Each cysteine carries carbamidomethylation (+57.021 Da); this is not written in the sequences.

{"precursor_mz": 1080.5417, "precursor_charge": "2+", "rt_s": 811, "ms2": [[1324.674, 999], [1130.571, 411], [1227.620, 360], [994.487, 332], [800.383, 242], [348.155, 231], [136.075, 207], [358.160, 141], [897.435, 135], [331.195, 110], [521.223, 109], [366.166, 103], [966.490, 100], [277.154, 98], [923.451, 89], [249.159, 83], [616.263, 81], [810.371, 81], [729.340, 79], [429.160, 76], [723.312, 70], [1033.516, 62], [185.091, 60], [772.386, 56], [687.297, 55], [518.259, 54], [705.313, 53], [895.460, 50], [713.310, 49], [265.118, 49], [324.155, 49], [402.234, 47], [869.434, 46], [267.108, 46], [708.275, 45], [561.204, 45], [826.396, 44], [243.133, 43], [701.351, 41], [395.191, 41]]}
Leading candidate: TTYLEDLPPPPEYELAPSK
Estimated confidence: 90%
Modified residues: none
Precursor error: +0.7 ppm
Bonds covered: 8 of 18
Order not fixed by the main ion series: T1-Y3, L4-D6, P11-L15, P17-K19
Identified fragments: 136.075: imm Y, 185.091: b2-H2O, 243.133: internal LE, 249.159: internal YL-CO, 265.118: internal TY, 277.154: internal YL, 324.155: internal PPE, 331.195: y3, 348.155: b3-H2O, 358.160: internal LED, 366.166: b3, 402.234: y4, 518.259: internal PPPPE, 521.223: internal YLED, 616.263: internal PPEYE, 705.313: b6-H2O, 713.310: internal PPPEYE, 723.312: b6, 729.340: internal PPEYEL, 1033.516: y9, 1130.571: y10, 1227.620: y11, 1324.674: y12

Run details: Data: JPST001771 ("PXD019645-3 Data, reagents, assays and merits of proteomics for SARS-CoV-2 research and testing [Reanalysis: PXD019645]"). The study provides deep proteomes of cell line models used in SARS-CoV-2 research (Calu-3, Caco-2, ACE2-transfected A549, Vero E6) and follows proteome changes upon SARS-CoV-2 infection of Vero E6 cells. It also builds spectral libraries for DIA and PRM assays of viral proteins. Cell lysates digested, peptides fractionated into many fractions (possibly stable isotope labelled), analysed by LC-MS/MS on an Orbitrap Fusion Lumos; reanalysed with MaxQuant. Enzyme used for proteolysis: trypsin. Analysis was carried out on Orbitrap Fusion Lumos.